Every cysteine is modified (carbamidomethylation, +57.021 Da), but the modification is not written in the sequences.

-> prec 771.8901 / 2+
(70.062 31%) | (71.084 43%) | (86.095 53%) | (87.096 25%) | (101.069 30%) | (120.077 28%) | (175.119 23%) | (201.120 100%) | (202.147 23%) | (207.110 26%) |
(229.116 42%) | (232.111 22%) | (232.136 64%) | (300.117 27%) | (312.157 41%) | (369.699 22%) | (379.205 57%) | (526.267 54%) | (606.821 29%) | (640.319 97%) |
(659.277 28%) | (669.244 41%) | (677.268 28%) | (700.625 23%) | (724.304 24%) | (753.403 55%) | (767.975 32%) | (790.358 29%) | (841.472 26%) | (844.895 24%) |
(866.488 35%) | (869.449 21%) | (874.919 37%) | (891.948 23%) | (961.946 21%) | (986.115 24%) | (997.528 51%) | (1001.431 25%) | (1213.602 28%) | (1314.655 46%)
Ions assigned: 175.119 [y1] | 232.136 [y2] | 379.205 [y3] | 526.267 [y4] | 640.319 [y5] | 753.403 [y6] | 866.488 [y7] | 997.528 [y8] | 1213.602 [y10] | 1314.655 [y11] | 229.116 [b2] | 677.268 [b6] | 790.358 [b7] | 312.157 [b3-H2O] | 659.277 [b6-H2O] | 201.120 [a2] | 86.095 [immonium L/I]
Candidate: EVTSEMLLNFFGR - high
PTMs: none
Intensity explained: 57%
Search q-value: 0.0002
Source protein: Uncharacterized RNA-binding protein (L484_018029, W9RRQ2)
Location: 166-178
Precursor neutral mass: 1541.766 Da
Order not fixed by the main ion series: E1-V2, S4-E5

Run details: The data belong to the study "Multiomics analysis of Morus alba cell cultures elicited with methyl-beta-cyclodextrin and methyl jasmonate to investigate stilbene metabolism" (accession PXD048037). The analysed material came from Morus alba. The digest was prepared with trypsin. The fragmentation method was CID, and the measurements were made on 6550 iFunnel Q-TOF LC/MS.